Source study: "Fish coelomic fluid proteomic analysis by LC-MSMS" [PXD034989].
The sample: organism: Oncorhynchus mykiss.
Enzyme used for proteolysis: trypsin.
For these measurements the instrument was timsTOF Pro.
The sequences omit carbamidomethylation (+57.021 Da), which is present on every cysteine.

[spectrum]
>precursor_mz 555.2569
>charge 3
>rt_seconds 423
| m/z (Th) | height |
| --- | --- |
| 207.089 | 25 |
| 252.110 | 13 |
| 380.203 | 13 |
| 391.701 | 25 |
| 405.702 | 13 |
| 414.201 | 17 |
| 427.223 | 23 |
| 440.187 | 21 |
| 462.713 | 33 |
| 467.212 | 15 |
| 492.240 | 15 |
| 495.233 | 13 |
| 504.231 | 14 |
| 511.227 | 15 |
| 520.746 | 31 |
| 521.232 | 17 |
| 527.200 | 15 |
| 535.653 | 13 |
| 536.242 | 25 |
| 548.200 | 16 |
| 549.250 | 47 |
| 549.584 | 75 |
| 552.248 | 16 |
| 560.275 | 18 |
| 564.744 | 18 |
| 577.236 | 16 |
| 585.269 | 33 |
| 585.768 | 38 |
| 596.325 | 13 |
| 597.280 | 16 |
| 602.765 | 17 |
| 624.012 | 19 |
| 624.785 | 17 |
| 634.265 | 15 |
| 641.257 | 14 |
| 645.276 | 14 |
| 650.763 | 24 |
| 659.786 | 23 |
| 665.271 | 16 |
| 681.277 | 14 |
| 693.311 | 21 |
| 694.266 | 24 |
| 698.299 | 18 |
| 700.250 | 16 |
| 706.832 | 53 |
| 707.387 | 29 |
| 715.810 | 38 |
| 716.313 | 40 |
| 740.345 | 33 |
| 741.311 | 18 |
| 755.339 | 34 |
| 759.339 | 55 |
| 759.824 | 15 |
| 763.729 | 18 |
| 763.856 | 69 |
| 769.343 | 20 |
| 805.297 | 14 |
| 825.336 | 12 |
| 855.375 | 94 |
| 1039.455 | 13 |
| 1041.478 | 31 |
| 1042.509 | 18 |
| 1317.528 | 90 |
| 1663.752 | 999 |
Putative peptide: HNKDEGKDDYDLSK
Certainty: 0.99
Also possible: none close
PTMs: none; Monoisotopic mass: 1662.7485 Da; Mass error: +0.2 ppm; Bond coverage: 12 of 13; Observed mass: 1662.749 Da; Stretches of unproven order: Y10-D11
Peaks accounted for: 740.35 y(6); 855.38 y(7); 492.24 y(8)++; 520.75 y(9)++; 585.27 y(10)++; 706.83 y(12)++; 763.86 y(13)++; 252.11 b(2); 380.20 b(3); 495.23 b(4); 462.71 b(8)++; 1039.46 b(9); 1317.53 b(11); 715.81 b(12)++; 759.34 b(13)++; 634.27 y(11)-NH3++; 755.34 y(13)-NH3++; 511.23 b(9)-H2O++; 650.76 b(11)-NH3++; 549.25 parent-H2O+++; 549.58 parent-NH3+++; 1663.75 parent; 585.77 y(10)++ isotope; 716.31 b(12)++ isotope